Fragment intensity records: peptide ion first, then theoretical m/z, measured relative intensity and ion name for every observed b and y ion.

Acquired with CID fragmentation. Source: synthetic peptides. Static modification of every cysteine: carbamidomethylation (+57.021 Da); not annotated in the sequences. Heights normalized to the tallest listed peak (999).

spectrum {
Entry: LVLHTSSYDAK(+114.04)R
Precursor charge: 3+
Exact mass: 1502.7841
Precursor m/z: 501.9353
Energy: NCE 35
mass	relative abundance	annotation
175.119	30	y_1
213.160	140	b_2
244.651	60	y_3^2+
302.164	80	y_4^2+
326.244	20	b_3
369.711	40	b_7^2+
383.696	130	y_5^2+
417.257	180	y_2
427.212	30	y_6^2+
451.243	50	b_8^2+
463.303	30	b_4
470.728	40	y_7^2+
488.294	260	y_3
508.756	10	b_9^2+
521.252	50	y_8^2+
544.275	40	b_10^2+
564.350	20	b_5
589.781	140	y_9^2+
603.321	380	y_4
646.323	999	y_10^2+
651.382	20	b_6
665.344	60	b_11^2+
695.857	200	y_11^2+
738.414	120	b_7
766.384	40	y_5
853.416	20	y_6
901.478	30	b_8
1016.505	20	b_9
1041.496	10	y_8
}

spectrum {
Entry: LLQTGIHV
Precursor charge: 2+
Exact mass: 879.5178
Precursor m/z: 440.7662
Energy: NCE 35
mass	relative abundance	annotation
213.129	10	y_4^2+
227.175	470	b_2
255.145	70	y_2
327.682	340	y_6^2+
355.234	190	b_3
368.229	40	y_3
382.227	90	b_7^2+
384.224	60	y_7^2+
425.251	160	y_4
456.282	70	b_4
513.303	20	b_5
526.298	400	y_5
626.387	40	b_6
654.357	999	y_6
767.441	50	y_7
}

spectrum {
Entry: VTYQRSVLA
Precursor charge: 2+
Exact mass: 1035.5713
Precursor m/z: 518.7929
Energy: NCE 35
mass	relative abundance	annotation
201.123	110	b_2
203.139	370	y_2
302.207	20	y_3
364.187	10	b_3
368.193	40	b_6^2+
389.239	30	y_4
417.727	200	b_7^2+
418.735	380	y_7^2+
469.259	100	y_8^2+
474.269	979	b_8^2+
492.245	90	b_4
545.341	130	y_5
648.346	110	b_5
673.399	130	y_6
735.378	100	b_6
834.447	999	b_7
836.462	410	y_7
937.510	30	y_8
947.531	40	b_8
}

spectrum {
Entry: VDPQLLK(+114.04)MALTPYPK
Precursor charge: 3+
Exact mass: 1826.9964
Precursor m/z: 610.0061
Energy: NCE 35
mass	relative abundance	annotation
215.103	138	b_2
244.166	61	y_2
407.229	61	y_3
440.214	46	b_4
454.764	46	b_7^2+
460.749	61	y_8^2+
504.282	184	y_4
520.284	61	b_8^2+
553.298	108	b_5
555.802	92	b_9^2+
581.818	261	y_9^2+
638.360	169	y_10^2+
662.868	31	b_11^2+
666.382	354	b_6
694.902	61	y_11^2+
718.413	354	y_6
758.931	31	y_12^2+
789.451	138	y_7
792.926	31	b_13^2+
807.458	999	y_13^2+
864.971	108	y_14^2+
908.520	31	b_7
920.491	77	y_8
}

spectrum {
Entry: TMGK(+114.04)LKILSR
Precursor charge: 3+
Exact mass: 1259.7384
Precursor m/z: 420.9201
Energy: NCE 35
mass	relative abundance	annotation
233.095	50	b_2
365.253	20	y_6^2+
375.235	20	y_3
387.221	40	b_6^2+
443.763	10	b_7^2+
486.322	20	y_7^2+
488.319	30	y_4
514.832	999	y_8^2+
580.353	70	y_9^2+
}

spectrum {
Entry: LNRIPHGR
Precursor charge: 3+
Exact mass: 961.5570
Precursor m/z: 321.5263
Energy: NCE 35
mass	relative abundance	annotation
175.119	30	y_1
185.103	20	y_3^2+
192.621	30	b_3^2+
228.134	10	b_2
232.140	170	y_2
233.630	110	y_4^2+
249.163	20	b_4^2+
290.172	10	y_5^2+
297.690	40	b_5^2+
366.219	90	b_6^2+
368.222	130	y_6^2+
369.199	270	y_3
384.235	140	b_3
394.730	20	b_7^2+
425.244	999	y_7^2+
466.252	230	y_4
497.319	110	b_4
}

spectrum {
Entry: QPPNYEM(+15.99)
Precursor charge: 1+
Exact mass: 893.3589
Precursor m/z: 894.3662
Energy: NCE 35
mass	relative abundance	annotation
295.096	91	y_2
458.159	182	y_3
600.278	61	b_5
669.255	999	y_5
729.320	61	b_6
766.308	61	y_6
}